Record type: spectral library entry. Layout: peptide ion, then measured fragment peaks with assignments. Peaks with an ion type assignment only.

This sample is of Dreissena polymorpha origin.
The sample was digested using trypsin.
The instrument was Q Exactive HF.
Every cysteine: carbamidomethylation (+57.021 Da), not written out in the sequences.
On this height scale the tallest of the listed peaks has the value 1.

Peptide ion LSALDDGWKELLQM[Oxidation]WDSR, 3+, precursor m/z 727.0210
> 158.092(0.05) "y1-NH3+"
> 159.078(0.05) "int(SA)"
> 159.091(0.41) "Imm-W"
> 173.129(0.32) "a2+"
> 175.119(0.29) "y1+"
> 183.113(0.55) "b2-H2O+"
> 201.123(0.25) "b2+"
> 229.118(0.05) "int(LD)"
> 254.150(0.44) "b3-H2O+"
> 258.144(0.05) "int(KE)"
> 262.151(1.00) "y2+"
> 272.162(0.09) "b3+"
> 646.298(0.21) "y5-CH4SO+"
> 710.295(0.08) "y5+"
> 774.351(0.28) "y6-CH4SO+"
> 838.348(0.20) "y6+"
> 887.441(0.27) "y7-CH4SO+"
> 1000.513(0.30) "y8-CH4SO+"
> 1064.519(0.09) "y8+"
> 1115.534(0.06) "b10+"
> 1129.568(0.49) "y9-CH4SO+"
> 1193.557(0.16) "y9+"
> 1257.652(0.11) "y10-CH4SO+"
> 1321.650(0.06) "y10+"
P(correct): 99%